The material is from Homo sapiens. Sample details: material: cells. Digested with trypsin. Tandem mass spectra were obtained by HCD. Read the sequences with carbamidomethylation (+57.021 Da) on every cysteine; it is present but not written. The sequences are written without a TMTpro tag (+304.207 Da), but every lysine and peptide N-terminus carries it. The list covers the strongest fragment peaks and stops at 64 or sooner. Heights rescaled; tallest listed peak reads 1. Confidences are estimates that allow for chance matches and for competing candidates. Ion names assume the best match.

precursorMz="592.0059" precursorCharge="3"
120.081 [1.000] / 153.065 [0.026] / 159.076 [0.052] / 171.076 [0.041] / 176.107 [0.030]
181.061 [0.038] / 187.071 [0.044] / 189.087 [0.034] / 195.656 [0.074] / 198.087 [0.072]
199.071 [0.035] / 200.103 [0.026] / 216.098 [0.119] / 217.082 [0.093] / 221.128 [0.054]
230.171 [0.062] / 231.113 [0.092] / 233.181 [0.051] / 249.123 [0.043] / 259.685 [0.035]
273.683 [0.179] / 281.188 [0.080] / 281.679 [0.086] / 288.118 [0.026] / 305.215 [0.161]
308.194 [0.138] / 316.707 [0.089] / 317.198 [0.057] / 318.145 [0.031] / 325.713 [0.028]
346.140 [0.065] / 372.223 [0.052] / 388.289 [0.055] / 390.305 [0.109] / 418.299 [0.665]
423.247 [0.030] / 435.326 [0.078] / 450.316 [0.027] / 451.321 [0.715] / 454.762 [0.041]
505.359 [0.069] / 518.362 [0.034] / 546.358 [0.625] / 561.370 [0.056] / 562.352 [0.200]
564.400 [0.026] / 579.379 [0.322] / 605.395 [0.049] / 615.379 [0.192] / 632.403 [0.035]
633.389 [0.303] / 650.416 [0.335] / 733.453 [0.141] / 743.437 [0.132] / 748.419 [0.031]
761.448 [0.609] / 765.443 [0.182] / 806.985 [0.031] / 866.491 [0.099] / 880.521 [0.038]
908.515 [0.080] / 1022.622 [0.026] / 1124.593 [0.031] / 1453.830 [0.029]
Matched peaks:
* 451.321 = y1 +K
* 579.379 = y2 +Q
* 650.416 = y3 +A
* 325.713 = y3^2
* 765.443 = y4 +D
* 866.491 = y5 +T
* 418.299 = b1 +I
* 546.358 = b2 +Q
* 633.389 = b3 +S
* 761.448 = b4 +Q
* 908.515 = b5 +F
* 1124.593 = b7 +TD
* 561.370 = y2-H2O
* 562.352 = y2-NH3
* 281.679 = y2-NH3^2
* 632.403 = y3-H2O
* 317.198 = y3-NH3^2
* 748.419 = y4-NH3
* 615.379 = b3-H2O
* 743.437 = b4-H2O
* 390.305 = a1
* 518.362 = a2
* 605.395 = a3
* 733.453 = a4
* 880.521 = a5
* 159.076 = int DA-CO
* 187.071 = int DA
* 189.087 = int TD-CO
* 198.087 = int QS-H2O
* 199.071 = int TD-H2O
* 200.103 = int AQ
* 216.098 = int QS
* 217.082 = int TD
* 221.128 = int FT-CO
* 231.113 = int FT-H2O
* 249.123 = int FT
* 288.118 = int TDA
* 120.081 = imm. F
* 305.215 = cleaved tag
Assignment: IQSQFTDAQK, very high
Calculated mass: 1772.9918 Da | Precursor mass error: +2.3 ppm | Share of listed intensity explained: 83% | Bond coverage: 9 of 9 | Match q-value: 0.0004 | Protein match: Desmoplakin (DSP, P15924) | Residues: 608-617 | Organism: Homo sapiens | Residues the ladder does not order: none